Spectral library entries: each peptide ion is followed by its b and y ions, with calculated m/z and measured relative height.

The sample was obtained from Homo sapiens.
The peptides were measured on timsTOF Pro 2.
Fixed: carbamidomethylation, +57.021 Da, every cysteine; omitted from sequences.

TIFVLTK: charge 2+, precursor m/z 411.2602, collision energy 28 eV
215.139; 0.23 (b_2)
248.160; 0.59 (y_2)
361.245; 0.33 (y_3)
362.207; 0.27 (b_3)
460.313; 0.42 (y_4)
461.276; 0.28 (b_4)
607.381; 1.00 (y_5)
720.465; 0.50 (y_6)

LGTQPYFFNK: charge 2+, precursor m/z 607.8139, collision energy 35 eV
261.156; 0.05 (y_2)
272.160; 0.34 (b_3)
400.219; 0.19 (b_4)
408.224; 0.38 (y_3)
555.293; 0.20 (y_4)
718.356; 0.12 (y_5)
815.409; 1.00 (y_6)
943.467; 0.21 (y_7)
1044.515; 0.17 (y_8)
1101.536; 0.12 (y_9)

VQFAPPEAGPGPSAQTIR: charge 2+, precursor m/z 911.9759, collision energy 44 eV
228.134; 0.56 (b_2)
375.203; 0.32 (b_3)
446.240; 0.44 (b_4)
517.309; 0.36 (y_4)
543.293; 0.22 (b_5)
640.345; 0.14 (b_6)
675.378; 0.21 (y_6)
769.388; 0.82 (b_7)
772.431; 1.00 (y_7)
829.453; 0.10 (y_8)
840.425; 0.29 (b_8)
897.446; 0.29 (b_9)
926.505; 0.32 (y_9)
983.527; 0.10 (y_10)
1054.564; 0.15 (y_11)
1183.607; 0.10 (y_12)
1280.659; 0.50 (y_13)
1377.712; 0.24 (y_14)
1434.701; 0.21 (b_15)
1448.749; 0.26 (y_15)
1595.818; 0.11 (y_16)

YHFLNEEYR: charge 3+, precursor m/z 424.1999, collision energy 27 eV
301.130; 0.67 (b_2)
338.166; 0.11 (b_5²⁺)
338.182; 0.50 (y_2)
448.198; 1.00 (b_3)
467.209; 0.42 (b_7²⁺)
467.225; 0.43 (y_3)
596.267; 0.68 (y_4)
675.325; 0.62 (b_5)
710.310; 0.60 (y_5)
823.394; 0.59 (y_6)